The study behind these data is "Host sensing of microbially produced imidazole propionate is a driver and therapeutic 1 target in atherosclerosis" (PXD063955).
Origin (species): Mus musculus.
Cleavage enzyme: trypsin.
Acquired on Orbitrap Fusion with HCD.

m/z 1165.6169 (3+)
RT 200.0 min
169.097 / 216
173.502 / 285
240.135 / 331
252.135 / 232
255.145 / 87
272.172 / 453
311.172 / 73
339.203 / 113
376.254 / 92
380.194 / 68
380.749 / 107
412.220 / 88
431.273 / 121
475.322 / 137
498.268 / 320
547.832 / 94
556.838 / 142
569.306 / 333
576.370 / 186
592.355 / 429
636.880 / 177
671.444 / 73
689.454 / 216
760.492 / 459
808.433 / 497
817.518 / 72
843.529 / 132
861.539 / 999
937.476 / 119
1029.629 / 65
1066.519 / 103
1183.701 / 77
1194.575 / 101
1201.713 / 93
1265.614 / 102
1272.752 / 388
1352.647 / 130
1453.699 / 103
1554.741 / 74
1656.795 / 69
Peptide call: (tmtpro)-AVTIATPATAAPAAVSAATTTSAQEEPAAAPEPR
Conf.: 0.99
Modified residues: a TMTpro tag on the N-terminus; Formula: C144[13C]7H249N39[15N]2O53; Monoisotopic mass: 3493.8225 Da; Share of listed intensity explained: 77%; Bond coverage: 20 of 33; From protein: Serine/arginine repetitive matrix protein 1 (Srrm1, Q52KI8); Stretches of unproven order: P7-A8, T9-A10, P12-T19, P27-A29, P31-E32, P33-R34
Peak assignments:
272.172: y2
498.268: y4
569.306: y5
808.433: y8
937.476: y9
1066.519: y10
1194.575: y11
1265.614: y12
1352.647: y13
1453.699: y14
1554.741: y15
376.254: b1
475.322: b2
576.370: b3
689.454: b4
760.492: b5
861.539: b6
1029.629: b8
1201.713: b10
1272.752: b11
255.145: y2-NH3
671.444: b4-H2O
843.529: b6-H2O
1183.701: b10-H2O
169.097: PA internal
240.135: AAP internal
311.172: AAPA internal
339.203: PAAV internal
412.220: PATAA internal